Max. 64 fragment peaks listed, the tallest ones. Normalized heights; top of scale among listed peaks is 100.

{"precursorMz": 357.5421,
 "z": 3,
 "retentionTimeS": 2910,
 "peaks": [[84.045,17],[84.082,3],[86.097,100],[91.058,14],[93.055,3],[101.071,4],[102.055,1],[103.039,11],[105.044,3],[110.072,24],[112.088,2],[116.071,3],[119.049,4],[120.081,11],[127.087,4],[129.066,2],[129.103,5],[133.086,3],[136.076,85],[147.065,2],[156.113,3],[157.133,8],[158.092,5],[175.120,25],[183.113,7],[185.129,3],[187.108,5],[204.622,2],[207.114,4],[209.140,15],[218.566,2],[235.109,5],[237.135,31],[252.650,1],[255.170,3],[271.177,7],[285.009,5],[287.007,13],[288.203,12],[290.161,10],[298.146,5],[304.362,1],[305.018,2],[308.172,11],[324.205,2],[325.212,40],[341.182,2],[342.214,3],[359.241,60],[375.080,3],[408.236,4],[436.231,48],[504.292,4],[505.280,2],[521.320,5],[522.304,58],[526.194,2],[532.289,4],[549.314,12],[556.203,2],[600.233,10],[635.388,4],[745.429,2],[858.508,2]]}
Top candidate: HVAQIYAIR [very high, 99%]
Monoisotopic mass: 1069.6033 Da; Precursor mass error: +1.1 ppm; Matched intensity: 76%; Cleavages seen: 7 of 8; Protein: Small ribosomal subunit protein uS9 (RPS16, P62249); Taxon: Homo sapiens; Order taken from the database: H1-V2
Marked peaks: 84.045 immonium Q-NH3, 86.097 immonium L/I, 101.071 immonium Q, 110.072 immonium H, 112.088 immonium R-NH3, 136.076 immonium Y, 157.133 int(AI-CO), 158.092 y1-NH3+, 175.120 y1+, 185.129 int(AI), 207.114 int(YA-CO), 209.140 a2+, 235.109 int(YA), 237.135 b2+, 271.177 y2-NH3+, 288.203 y2+, 290.161 b3-H2O+, 308.172 b3+, 342.214 y3-NH3+, 359.241 y3+, 408.236 a4+, 436.231 b4+, 504.292 y4-H2O+, 505.280 y4-NH3+, 521.320 a5+, 522.304 y4+, 532.289 b5-NH3+, 549.314 b5+, 635.388 y5+

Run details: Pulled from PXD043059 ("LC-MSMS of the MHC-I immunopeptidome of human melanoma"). organism=Homo sapiens. Experimental condition: extract: MHC class I immunoprecipitated peptides. Sample preparation did not include digestion with a protease. Tandem mass spectra were obtained on orbitrap.